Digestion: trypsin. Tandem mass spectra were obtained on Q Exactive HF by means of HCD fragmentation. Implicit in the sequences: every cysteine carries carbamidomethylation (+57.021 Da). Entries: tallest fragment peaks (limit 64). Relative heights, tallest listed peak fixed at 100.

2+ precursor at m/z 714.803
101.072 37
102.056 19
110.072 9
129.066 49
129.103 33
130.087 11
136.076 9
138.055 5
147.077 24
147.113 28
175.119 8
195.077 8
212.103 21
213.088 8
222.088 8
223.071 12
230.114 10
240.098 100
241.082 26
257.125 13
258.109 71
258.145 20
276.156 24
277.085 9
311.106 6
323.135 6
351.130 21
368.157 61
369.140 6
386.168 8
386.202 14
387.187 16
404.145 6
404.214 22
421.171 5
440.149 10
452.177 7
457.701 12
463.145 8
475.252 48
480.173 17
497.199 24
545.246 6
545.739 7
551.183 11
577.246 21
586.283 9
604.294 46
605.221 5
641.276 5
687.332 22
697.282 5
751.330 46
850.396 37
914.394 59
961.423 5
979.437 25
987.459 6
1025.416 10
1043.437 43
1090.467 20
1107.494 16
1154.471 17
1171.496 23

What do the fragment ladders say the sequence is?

Precursor record: m/z 714.803 | charge 2+ | neutral mass 1427.591 Da.

The y ions, taken from the C-terminus, build up from water plus a proton (19.018):
y1 147.113: +128.095 = K
y2 276.156: +129.043 = E
y3 404.214: +128.058 = Q
y4 475.252: +71.038 = A
y5 604.294: +129.042 = E
y6 751.330: +147.036 = M(+15.99)
y7 914.394: +163.064 = Y
y8 1043.437: +129.043 = E
y9 1171.496: +128.059 = Q
MH+ - last y ion: 257.10 = a gap that fits A + W, or C(+57.02) + P, or E + Q (order open)

b-ion series, N-terminus onward, starting at 1.007 (a proton):
b2 258.109: +257.102 = a gap that fits A + W, or C(+57.02) + P, or E + Q (order open)
b3 386.168: +128.059 = Q

Combined: {257.102}QEYM(ox)EAQEK. These steps give only the mass of each gap.

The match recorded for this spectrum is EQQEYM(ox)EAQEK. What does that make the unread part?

257.102 Da is EQ, whose residues add up to 257.101.
The whole peptide comes to 1427.587 Da, against 1427.591 measured.

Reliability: 99%
Peak annotations: 147.113 (y1), 276.156 (y2), 404.214 (y3), 475.252 (y4), 604.294 (y5), 751.330 (y6), 914.394 (y7), 457.701 (y7++), 1043.437 (y8), 1171.496 (y9), 258.109 (b2), 386.168 (b3), 129.103 (y1-H2O), 130.087 (y1-NH3), 258.145 (y2-H2O), 386.202 (y3-H2O), 387.187 (y3-NH3), 586.283 (y5-H2O), 687.332 (y6-CH4SO), 850.396 (y7-CH4SO), 979.437 (y8-CH4SO), 1107.494 (y9-CH4SO), 1154.471 (y9-NH3), 577.246 (y9-H2O++), 641.276 (y10-H2O++), 240.098 (b2-H2O), 241.082 (b2-NH3), 368.157 (b3-H2O), 369.140 (b3-NH3), 497.199 (b4-H2O), 102.056 (a1), 230.114 (a2), 257.125 (int QQ), 277.085 (int M(ox)E), 311.106 (int YM(ox)), 421.171 (int QEY), 440.149 (int EYM(ox)), 101.072 (immonium Q), 136.076 (immonium Y)